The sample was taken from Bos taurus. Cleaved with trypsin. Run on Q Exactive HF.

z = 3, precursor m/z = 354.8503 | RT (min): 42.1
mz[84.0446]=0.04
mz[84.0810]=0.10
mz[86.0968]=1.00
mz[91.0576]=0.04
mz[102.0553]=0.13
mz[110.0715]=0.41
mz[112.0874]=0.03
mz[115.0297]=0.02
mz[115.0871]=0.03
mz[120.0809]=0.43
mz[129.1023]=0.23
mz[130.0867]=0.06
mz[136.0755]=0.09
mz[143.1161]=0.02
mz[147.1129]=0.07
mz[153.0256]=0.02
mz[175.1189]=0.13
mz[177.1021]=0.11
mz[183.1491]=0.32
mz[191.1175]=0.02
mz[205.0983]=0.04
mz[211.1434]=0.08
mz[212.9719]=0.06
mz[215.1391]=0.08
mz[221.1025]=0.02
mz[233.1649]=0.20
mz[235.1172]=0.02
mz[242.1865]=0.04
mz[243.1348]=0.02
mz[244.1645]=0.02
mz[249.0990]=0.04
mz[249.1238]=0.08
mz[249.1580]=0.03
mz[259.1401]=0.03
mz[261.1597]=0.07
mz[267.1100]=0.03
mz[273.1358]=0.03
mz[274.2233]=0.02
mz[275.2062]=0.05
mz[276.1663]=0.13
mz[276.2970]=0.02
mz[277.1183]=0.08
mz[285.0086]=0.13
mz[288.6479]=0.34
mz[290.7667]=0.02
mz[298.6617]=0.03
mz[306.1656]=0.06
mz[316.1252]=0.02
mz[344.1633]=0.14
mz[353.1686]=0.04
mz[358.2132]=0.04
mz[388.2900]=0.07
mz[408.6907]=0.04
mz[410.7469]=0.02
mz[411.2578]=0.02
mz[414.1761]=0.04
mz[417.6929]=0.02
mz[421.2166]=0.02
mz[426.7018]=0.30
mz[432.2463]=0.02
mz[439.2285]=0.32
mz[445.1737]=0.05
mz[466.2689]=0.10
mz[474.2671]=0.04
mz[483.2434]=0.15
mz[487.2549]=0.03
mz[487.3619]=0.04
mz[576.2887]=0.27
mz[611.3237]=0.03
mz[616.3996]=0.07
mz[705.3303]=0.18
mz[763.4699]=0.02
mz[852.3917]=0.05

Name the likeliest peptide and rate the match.
PLFEHYTR
Probability: 99%

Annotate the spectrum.
imm E-H2O at 84.04, imm L/I at 86.10, imm E at 102.06, imm H at 110.07, imm R-NH3 at 112.09, imm F at 120.08, imm Y at 136.08, y1 at 175.12, a2 at 183.15, b2 at 211.14, internal LF-CO at 233.16, internal EH-H2O at 249.10, internal FE-CO at 249.12, y2-NH3 at 259.14, internal LF at 261.16, internal EH at 267.11, y2 at 276.17, internal FE at 277.12, y4^2+ at 288.65, y5-H2O^2+ at 344.16, y5^2+ at 353.17, b3 at 358.21, internal FEH at 414.18, y6-H2O^2+ at 417.69, y3-H2O at 421.22, y6^2+ at 426.70, y3 at 439.23, y7^2+ at 483.24, b4 at 487.25, y4 at 576.29, y5 at 705.33, y6 at 852.39

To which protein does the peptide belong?
Cytosol aminopeptidase (LAP3, P00727), residues 433 to 440.

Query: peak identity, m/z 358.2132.
m/z 358.2132 represents b3, namely the first 3 residues (PLF), charge 1+.

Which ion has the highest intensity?
The ion imm L/I accounts for m/z 86.0968: the immonium ion of leucine or isoleucine.